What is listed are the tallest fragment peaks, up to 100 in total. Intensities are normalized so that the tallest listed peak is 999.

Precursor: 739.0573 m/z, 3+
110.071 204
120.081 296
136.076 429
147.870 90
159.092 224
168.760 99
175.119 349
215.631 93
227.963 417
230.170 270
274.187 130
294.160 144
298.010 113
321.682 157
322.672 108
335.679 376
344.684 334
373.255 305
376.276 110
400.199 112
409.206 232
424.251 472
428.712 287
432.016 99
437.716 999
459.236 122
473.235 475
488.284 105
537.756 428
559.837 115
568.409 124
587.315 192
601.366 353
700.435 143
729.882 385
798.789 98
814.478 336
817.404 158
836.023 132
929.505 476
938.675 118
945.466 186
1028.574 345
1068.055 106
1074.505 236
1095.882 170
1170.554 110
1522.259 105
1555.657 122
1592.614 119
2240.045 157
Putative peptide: [TMT6plex]-GHYTEGAELVDNVLDVVR, near certain
Mods: a TMT 6/10/11-plex tag on the N-terminus
Chemical formula: C94[13C]4H156N25[15N]O32
Calculated mass: 2214.1484 Da
Precursor error: +0.8 ppm
Source protein: Tubulin beta-3 chain (betaTub60D, P08841)
Residues: 110-127
Protein's organism: Drosophila melanogaster
Precursor neutral mass: 2214.150 Da
Annotation:
- 175.12: y1 +R
- 274.19: y2 +V
- 373.26: y3 +V
- 488.28: y4 +D
- 601.37: y5 +L
- 700.44: y6 +V
- 814.48: y7 +N
- 929.51: y8 +D
- 1028.57: y9 +V
- 424.25: b2 +[TMT6plex]-GH
- 587.32: b3 +Y
- 294.16: b3 2+
- 344.68: b4 2+ +T
- 817.40: b5 +E
- 409.21: b5 2+
- 437.72: b6 2+ +G
- 945.47: b7 +A
- 473.24: b7 2+
- 1074.51: b8 +E
- 537.76: b8 2+
- 335.68: b4-H2O 2+
- 400.20: b5-H2O 2+
- 428.71: b6-H2O 2+
- 110.07: imm. H
- 136.08: imm. Y
- 230.17: tag ion

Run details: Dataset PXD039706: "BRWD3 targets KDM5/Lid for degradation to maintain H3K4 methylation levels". Sample source (organism): Drosophila melanogaster. Sample details: material: embryos; time: 18-24 h after egg laying; extract: anti-HA immunoprecipitation; mixed conditions: BRWD3-HA IP and Oregon-R control IP, 3 replicates each. Digestion protease: trypsin. Instrument: Orbitrap Fusion; fragmentation: HCD.